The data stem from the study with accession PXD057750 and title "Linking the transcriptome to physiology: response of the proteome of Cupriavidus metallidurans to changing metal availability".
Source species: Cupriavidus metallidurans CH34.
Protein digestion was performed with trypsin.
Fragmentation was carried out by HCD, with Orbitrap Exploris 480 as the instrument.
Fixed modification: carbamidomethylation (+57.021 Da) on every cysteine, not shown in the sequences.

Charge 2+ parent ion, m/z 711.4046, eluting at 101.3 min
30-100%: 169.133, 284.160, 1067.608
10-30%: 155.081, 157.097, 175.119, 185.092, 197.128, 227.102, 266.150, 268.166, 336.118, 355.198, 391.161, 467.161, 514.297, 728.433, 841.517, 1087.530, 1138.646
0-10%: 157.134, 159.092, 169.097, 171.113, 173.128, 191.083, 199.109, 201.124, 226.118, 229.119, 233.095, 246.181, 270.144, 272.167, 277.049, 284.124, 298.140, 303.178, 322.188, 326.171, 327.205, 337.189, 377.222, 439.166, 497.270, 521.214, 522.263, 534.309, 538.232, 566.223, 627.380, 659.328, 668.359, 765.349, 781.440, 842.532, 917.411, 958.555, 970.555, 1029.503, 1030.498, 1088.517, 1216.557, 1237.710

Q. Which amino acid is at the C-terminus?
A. The residue is arginine (R).

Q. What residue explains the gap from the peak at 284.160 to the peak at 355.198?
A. A gap of 71.038 fits alanine (A), residue mass 71.037.

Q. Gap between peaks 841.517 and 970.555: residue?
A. The distance between the peaks is 129.038, which fits the residue mass of glutamate (E), 129.043.

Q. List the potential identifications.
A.
1. SPVAPEITLPIER: 0.99

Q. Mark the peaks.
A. 157.10 [a2], 169.10 [AP internal], 169.13 [PV-CO internal], 175.12 [y1], 185.09 [b2], 197.13 [PV internal], 199.11 [PE-CO internal], 227.10 [PE internal], 266.15 [b3-H2O], 284.16 [b3], 298.14 [APE internal], 327.21 [a4], 337.19 [b4-H2O], 355.20 [b4], 497.27 [y4-NH3], 514.30 [y4], 534.31 [y9^2+], 627.38 [y5], 728.43 [y6], 841.52 [y7], 970.56 [y8], 1067.61 [y9], 1138.65 [y10], 1237.71 [y11]
Looks chimeric with: LGPVEVSTMEGIEEHAEFR, charge 3, m/z 710.68; its peaks: 171.11 [b2], 268.17 [b3], 322.19 [y2], 522.26 [y4], 659.33 [y5], 917.41 [y7], 1030.50 [y8], 1216.56 [y10]